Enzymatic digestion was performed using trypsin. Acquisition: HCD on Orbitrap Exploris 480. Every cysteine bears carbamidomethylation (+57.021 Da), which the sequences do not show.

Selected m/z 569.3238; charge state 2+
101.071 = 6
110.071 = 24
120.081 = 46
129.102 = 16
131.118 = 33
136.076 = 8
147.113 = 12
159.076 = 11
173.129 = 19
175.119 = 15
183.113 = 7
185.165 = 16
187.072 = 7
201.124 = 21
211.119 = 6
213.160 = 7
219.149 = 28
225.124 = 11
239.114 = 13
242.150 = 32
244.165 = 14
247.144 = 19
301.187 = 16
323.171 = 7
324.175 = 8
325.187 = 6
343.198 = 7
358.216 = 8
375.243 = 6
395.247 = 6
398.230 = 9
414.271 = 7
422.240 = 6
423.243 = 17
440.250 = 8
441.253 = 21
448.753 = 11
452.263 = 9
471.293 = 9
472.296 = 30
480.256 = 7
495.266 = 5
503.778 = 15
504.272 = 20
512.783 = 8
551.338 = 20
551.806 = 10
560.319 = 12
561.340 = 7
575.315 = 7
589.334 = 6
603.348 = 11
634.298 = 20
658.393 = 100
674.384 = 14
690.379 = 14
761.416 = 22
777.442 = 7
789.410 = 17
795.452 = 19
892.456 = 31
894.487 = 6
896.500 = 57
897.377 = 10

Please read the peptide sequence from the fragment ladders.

Precursor record: m/z 569.3238 | charge 2+ | neutral mass 1136.633 Da.

We read the y series from the C-terminus, starting from water plus a proton (19.018):
y1 147.113: +128.095 = K
y2 244.165: +97.052 = P
y3 301.187: +57.022 = G
y4 414.271: +113.084 = L/I
y5 561.340: +147.069 = F
y6 658.393: +97.053 = P
y7 795.452: +137.059 = H
y8 896.500: +101.048 = T
Beyond the last y ion, up to the whole peptide (MH+): 241.14 = a gap that fits L/I + Q (order open)

b-ion series, N-terminus onward, starting at 1.007 (a proton):
b2 242.150: +241.143 = a gap that fits L/I + Q (order open)
b3 343.198: +101.048 = T
b4 480.256: +137.058 = H
b ion 894.487: +414.231 = a gap that this step does not resolve
Subtracting water and the last b ion from MH+: 225.14 = a gap that fits K + P (order open)

These steps get as far as [241.143]THPFLGPK, leaving the gaps open. Each L may be isoleucine.

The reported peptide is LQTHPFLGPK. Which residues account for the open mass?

The gap of 241.143 is LQ, calculated 241.143.
The whole peptide comes to 1136.634 Da, against 1136.633 measured.

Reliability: 99%
Annotated peaks:
147.113	y1+
244.165	y2+
301.187	y3+
414.271	y4+
561.340	y5+
658.393	y6+
795.452	y7+
398.230	y7++
896.500	y8+
448.753	y8++
512.783	y9++
242.150	b2+
343.198	b3+
480.256	b4+
894.487	b8+
129.102	y1-H2O+
503.778	y9-H2O++
504.272	y9-NH3++
225.124	b2-NH3+
325.187	b3-H2O+
452.263	a4+
560.319	precursor-H2O++
211.119	TH-CO internal
239.114	TH internal
358.216	PFL internal
101.071	imm Q
110.071	imm H
120.081	imm F
Probable second peptide in the scan: VFMATANGTVK, 2+, precursor 569.80. Ions: b2+ 247.144, y6+ 589.334, y7+ 690.379, y8+ 761.416, y9+ 892.456